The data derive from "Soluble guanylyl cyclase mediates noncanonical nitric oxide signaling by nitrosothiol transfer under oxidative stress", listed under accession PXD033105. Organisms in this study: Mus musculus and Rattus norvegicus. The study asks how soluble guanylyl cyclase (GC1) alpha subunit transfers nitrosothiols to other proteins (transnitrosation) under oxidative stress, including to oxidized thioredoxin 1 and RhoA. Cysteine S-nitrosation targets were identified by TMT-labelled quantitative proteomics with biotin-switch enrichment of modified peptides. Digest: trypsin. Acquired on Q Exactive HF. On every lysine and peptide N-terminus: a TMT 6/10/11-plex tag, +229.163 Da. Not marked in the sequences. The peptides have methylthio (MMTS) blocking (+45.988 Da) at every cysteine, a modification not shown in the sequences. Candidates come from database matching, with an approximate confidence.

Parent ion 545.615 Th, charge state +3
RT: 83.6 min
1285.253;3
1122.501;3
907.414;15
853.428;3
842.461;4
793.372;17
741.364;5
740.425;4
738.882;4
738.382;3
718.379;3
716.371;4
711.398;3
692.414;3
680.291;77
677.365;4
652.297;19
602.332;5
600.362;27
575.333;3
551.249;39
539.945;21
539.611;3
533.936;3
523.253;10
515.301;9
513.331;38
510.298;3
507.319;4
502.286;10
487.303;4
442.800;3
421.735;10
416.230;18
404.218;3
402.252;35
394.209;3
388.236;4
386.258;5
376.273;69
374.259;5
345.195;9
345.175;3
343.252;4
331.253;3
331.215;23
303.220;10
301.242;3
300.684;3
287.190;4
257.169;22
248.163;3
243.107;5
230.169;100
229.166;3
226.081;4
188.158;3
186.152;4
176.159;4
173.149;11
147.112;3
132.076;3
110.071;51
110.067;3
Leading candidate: TACEINQSHK
P(correct): 0.99
Theoretical neutral mass: 1633.8322 Da; Intensity explained: 74%; Bonds covered: 9 of 9; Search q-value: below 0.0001; Precursor neutral mass: 1633.823 Da; Order not fixed by the main ion series: none
Identified fragments:
y1: 376.273
y2: 513.331
y2(2+): 257.169
y3: 600.362
y3(2+): 300.684
y5: 842.461
y5(2+): 421.735
b1: 331.215
b2: 402.252
b3: 551.249
b4: 680.291
b5: 793.372
b6: 907.414
b8: 1122.501
y4-NH3: 711.398
a1: 303.220
a2: 374.259
a3: 523.253
a4: 652.297
parent-H2O(3+): 539.611
int. NQ: 243.107
imm(H): 110.071
whole tag: 230.169